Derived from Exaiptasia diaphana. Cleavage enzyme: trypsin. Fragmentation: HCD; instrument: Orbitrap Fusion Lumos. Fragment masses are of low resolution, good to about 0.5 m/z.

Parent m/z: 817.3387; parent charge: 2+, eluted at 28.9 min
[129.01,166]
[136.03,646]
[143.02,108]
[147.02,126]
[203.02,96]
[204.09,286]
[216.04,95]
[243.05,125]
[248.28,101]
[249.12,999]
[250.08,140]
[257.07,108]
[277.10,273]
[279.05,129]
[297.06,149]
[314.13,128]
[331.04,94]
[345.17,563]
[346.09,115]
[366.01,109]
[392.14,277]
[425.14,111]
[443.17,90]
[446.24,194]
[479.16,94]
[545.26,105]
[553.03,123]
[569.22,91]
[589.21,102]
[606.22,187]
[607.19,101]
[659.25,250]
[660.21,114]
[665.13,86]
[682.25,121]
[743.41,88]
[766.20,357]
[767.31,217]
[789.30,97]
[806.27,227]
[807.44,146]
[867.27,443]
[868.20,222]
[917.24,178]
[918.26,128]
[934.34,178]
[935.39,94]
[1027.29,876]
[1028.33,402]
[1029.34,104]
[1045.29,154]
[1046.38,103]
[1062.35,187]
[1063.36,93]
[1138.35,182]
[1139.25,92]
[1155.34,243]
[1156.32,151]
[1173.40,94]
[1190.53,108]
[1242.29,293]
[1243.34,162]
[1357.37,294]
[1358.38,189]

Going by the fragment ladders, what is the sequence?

Charge 2+ and m/z 817.3387 put the neutral mass of the precursor at 1632.663 Da.

y series from the C-terminal end, starting value H2O + H+ (19.018):
y1 147.02: +128.00 = K/Q
y3 345.17: +198.15 = a gap that fits P + T, or V + V (order open)
y4 446.24: +101.07 = T
y5 606.22: +159.98 = C(+57.02)
y6 766.20: +159.98 = C(+57.02)
y7 867.27: +101.07 = T
y8 1027.29: +160.02 = C(+57.02)
y9 1155.34: +128.05 = K/Q
y10 1242.29: +86.95 = S
y11 1357.37: +115.08 = D
MH+ exceeds the last y ion by 276.30, corresponding to a gap that fits E + F, or E + M(+15.99), or L/I + Y (order open)

The b ions, taken from the N-terminus, build up from a proton (1.007):
b2 277.10: +276.09 = a gap that fits E + F, or E + M(+15.99), or L/I + Y (order open)
b3 392.14: +115.04 = D
b4 479.16: +87.02 = S
b5 607.19: +128.03 = K/Q

What the steps support is (276.09 Da)DS(K/Q)C[Carbamidomethyl]TC[Carbamidomethyl]C[Carbamidomethyl]T(198.15 Da)(K/Q); they leave the rest open.

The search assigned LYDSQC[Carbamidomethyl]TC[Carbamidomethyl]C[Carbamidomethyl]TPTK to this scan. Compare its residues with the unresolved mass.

LY weighs 276.147, for the gap of 276.09.
PT weighs 198.100, for the gap of 198.15.
Whole peptide: calculated 1632.658 Da, measured 1632.663.

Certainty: confident, 99%
Assigned peaks: 129.01 -> y1-H2O, 136.03 -> imm. Y, 147.02 -> y1, 249.12 -> a2, 277.10 -> b2, 345.17 -> y3, 392.14 -> b3, 446.24 -> y4, 479.16 -> b4, 589.21 -> b5-H2O or y5-NH3, 606.22 -> y5, 607.19 -> b5, 766.20 -> y6, 867.27 -> y7, 1027.29 -> y8, 1138.35 -> y9-NH3, 1139.25 -> y9-NH3 isotope, 1155.34 -> y9, 1156.32 -> y9 isotope, 1242.29 -> y10, 1243.34 -> y10 isotope, 1357.37 -> y11, 1358.38 -> y11 isotope